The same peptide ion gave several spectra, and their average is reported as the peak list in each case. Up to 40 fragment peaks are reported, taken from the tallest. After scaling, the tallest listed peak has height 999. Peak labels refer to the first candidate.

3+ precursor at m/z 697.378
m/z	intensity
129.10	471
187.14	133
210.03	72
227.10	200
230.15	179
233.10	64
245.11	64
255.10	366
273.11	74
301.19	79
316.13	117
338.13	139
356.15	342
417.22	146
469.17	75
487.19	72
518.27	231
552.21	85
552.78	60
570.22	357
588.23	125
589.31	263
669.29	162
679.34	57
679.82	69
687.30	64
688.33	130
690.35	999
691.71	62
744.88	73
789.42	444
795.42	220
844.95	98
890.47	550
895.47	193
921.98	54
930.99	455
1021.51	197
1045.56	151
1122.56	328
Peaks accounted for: y(16)²⁺ at 795.42; y(17)²⁺ +V at 844.95; y(18)²⁺ +T at 895.47; y(19)²⁺ +A at 930.99; b(2) +TK at 230.15; b(3) +A at 301.19; y(1)-H2O at 129.10; y(19)-H2O²⁺ at 921.98; precursor²⁺ at 1045.56
Peptide candidates:
1. TKATVTTDNVAALRQGTSGAK 90%
Molecular formula: C86H152N28O32
Calculated mass: 2089.1127 Da
Protein match: TraT complement resistance protein (traT, P13979)
Position in protein: 177-197
Order not shown by the fragments: T1-K2, T6-K21

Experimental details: Taxonomy: Escherichia coli. Dissociation method: HCD.